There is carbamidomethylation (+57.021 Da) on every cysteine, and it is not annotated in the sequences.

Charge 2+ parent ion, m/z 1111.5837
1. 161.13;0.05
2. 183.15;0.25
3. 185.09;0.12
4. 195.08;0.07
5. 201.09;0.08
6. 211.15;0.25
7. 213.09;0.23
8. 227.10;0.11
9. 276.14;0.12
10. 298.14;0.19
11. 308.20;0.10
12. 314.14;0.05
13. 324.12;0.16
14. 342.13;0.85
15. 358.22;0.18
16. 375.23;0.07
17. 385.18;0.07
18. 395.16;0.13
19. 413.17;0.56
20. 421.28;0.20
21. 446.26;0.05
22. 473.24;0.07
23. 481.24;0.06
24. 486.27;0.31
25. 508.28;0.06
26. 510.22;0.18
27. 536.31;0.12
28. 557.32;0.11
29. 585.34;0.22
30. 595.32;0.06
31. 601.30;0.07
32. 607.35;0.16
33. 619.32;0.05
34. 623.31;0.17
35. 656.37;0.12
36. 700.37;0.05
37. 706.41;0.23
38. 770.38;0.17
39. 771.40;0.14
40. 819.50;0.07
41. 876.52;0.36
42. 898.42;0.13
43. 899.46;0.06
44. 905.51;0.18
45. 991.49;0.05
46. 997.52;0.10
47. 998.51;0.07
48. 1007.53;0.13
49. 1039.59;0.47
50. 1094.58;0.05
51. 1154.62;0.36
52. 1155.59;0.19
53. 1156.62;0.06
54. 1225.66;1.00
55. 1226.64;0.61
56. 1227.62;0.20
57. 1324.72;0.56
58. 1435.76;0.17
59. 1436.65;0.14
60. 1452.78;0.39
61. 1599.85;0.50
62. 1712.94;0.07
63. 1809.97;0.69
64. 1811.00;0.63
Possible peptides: no reliable match
Measured neutral mass: 2221.153 Da

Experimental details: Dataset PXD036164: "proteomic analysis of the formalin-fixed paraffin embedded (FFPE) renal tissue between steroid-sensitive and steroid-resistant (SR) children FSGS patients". Material from Homo sapiens was analysed. The proteins were cleaved with trypsin. Setup: Q Exactive HF, HCD.